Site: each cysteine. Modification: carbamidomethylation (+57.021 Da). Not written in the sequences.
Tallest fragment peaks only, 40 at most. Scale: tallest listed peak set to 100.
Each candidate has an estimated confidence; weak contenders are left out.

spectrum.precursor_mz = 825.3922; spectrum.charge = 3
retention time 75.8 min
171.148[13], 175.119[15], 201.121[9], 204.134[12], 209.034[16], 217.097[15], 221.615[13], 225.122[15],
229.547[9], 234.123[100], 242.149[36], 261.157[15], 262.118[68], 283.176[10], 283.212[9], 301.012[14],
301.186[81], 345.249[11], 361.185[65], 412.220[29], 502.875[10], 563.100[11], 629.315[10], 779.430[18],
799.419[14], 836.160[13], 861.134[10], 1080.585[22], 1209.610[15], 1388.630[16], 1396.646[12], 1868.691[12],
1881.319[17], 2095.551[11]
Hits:
#1 NFVVGAGNQFAHAACMAVAEQPGK 0.90
Modifications: only the fixed ones | Calculated mass: 2473.1631 Da | Precursor error: -3.4 ppm | Matched intensity: 54% | Backbone bonds with an ion: 4 of 23 | Taxon: Nitrospira moscoviensis | Order taken from the database: N1-F2, V4-Q21, G23-K24
Marked peaks:
ion	m/z
y2+ +GK	204.13
y3+ +P	301.19
b2+ +NF	262.12
b3+ +V	361.19
y3-H2O+	283.18
y4-NH3+	412.22
a2+	234.12
int AVA	242.15

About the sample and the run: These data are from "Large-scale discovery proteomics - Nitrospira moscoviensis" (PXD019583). The specimen is from Nitrospira moscoviensis. Experimental condition: run type: fraction series; strain: M-1; genome: NZ_CP011801.1; material: cells; medium: NOB mineral salts medium with nitrite; setting: membrane bioreactor, steady state; extract: soluble protein fraction, high pH reversed-phase fractionated; fraction: high pH fraction 8. The peptides come from proteins digested with trypsin. The instrument used was Q Exactive.